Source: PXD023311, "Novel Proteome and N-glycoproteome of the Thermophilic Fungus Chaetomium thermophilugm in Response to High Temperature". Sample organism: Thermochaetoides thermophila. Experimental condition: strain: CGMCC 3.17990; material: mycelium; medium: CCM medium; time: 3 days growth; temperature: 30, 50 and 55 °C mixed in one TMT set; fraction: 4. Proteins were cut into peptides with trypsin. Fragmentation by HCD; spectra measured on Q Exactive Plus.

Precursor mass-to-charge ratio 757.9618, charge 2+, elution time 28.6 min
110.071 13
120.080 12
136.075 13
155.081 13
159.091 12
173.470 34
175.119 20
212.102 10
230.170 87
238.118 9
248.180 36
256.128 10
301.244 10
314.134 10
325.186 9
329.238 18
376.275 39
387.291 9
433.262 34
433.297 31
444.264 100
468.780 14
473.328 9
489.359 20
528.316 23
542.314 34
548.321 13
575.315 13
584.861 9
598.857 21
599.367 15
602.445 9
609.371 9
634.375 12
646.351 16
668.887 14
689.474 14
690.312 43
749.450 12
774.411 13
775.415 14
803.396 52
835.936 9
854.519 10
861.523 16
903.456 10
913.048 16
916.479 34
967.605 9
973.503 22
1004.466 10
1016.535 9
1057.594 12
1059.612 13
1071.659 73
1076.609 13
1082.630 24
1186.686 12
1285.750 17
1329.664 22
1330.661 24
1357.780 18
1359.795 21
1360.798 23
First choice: (tmt)-VDPISLID(cam)K(tmt) 90%
Mods: a TMT 6/10/11-plex tag on the N-terminus, carbamidomethylation on D8 and a TMT 6/10/11-plex tag on K9; Elemental formula: C63[13C]8H121N13[15N]2O20; Calculated mass: 1513.9121 Da; Precursor error: -2.0 ppm; Explained intensity: 30%; From protein: 5-methyltetrahydropteroyltriglutamate--homocysteine S-methyltransferase (CTHT_0023250, G0S4R4); Residues: 178-186; Organism: Chaetomium thermophilum; Residues the ladder does not order: P3-I4, S5-L6
Explained peaks: 444.264 (b2), 230.170 (intact tag), 1071.659 (y7), 376.275 (y1), 329.238 (b1), 861.523 (y5), 548.321 (y2), 749.450 (p-NH3^2), 1186.686 (y8), 854.519 (b6), 301.244 (a1), 967.605 (b7)